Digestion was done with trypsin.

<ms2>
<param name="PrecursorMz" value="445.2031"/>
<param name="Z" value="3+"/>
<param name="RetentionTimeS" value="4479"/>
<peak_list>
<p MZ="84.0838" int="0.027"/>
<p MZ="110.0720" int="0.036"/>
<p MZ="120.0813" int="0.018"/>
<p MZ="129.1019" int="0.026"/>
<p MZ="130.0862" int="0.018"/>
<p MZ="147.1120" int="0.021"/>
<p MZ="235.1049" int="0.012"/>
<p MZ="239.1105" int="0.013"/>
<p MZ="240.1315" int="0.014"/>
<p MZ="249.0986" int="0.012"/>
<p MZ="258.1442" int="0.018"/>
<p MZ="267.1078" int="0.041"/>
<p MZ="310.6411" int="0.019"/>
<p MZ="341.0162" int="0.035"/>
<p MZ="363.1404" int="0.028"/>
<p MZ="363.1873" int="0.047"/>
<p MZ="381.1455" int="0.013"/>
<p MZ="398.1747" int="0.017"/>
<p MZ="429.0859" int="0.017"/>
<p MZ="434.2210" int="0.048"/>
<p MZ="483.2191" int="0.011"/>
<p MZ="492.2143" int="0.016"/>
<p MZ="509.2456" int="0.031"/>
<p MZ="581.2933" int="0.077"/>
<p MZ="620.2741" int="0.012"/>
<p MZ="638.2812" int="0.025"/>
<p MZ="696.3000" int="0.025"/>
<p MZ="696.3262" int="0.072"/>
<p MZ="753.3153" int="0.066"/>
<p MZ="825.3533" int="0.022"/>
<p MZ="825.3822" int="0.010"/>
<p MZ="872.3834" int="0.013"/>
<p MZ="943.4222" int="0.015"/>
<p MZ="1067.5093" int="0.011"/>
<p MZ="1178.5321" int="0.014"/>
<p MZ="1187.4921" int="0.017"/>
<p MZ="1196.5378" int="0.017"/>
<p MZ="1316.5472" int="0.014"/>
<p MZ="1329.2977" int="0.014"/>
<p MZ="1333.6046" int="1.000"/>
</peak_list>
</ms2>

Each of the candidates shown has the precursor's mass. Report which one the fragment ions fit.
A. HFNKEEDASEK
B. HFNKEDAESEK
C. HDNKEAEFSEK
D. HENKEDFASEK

Candidate D, HENKEDFASEK. Ion matches (b and y): 5 for A, 4 for B, 4 for C and 14 for D.

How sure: 0.99
Annotation: 1333.6046 (precursor), 581.2933 (y5), 696.3262 (y6), 753.3153 (b6), 434.2210 (y4), 363.1873 (y3), 267.1078 (b2), 110.0720 (H immonium), 509.2456 (b4), 363.1404 (b3-H2O), 129.1019 (y1-H2O), 638.2812 (b5), 825.3533 (y7), 147.1120 (y1), 310.6411 (b5-H2O^2+), 258.1442 (y2-H2O), 120.0813 (F immonium), 130.0862 (y1-NH3), 1187.4921 (b10), 1196.5378 (y10), 492.2143 (b4-NH3), 1178.5321 (y10-H2O), 381.1455 (b3), 239.1105 (a2), 249.0986 (b2-H2O), 620.2741 (b5-H2O), 1067.5093 (y9)